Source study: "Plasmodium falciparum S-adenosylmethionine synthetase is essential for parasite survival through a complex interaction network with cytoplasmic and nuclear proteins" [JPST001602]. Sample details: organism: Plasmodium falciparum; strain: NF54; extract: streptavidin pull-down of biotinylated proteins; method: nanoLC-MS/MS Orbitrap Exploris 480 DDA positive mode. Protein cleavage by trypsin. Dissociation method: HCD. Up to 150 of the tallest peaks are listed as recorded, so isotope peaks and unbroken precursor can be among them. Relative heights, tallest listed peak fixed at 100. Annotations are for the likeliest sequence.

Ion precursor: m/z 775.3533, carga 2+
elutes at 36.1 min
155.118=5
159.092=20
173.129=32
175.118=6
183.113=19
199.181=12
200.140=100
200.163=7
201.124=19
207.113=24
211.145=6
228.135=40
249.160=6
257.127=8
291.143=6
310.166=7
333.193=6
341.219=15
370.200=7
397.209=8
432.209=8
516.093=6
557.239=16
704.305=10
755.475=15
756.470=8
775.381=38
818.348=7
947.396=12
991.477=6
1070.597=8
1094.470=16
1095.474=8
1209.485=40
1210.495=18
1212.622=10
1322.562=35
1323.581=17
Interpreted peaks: 397.209: y3; 557.239: y4; 704.305: y5; 818.348: y6; 947.396: y7; 1094.470: y8; 1209.485: y9; 1322.562: y10; 228.135: b2; 341.219: b3; 200.140: a2; 1095.474: y8 isotope; 1210.495: y9 isotope
Leading candidate: NLLDFENFC(cam)SYK
Certainty: high, 99%
Chemical formula: C70H100N16O22S | Calculated monoisotopic mass: 1548.6919 Da | Error: +0.1 ppm | Matched intensity: 51%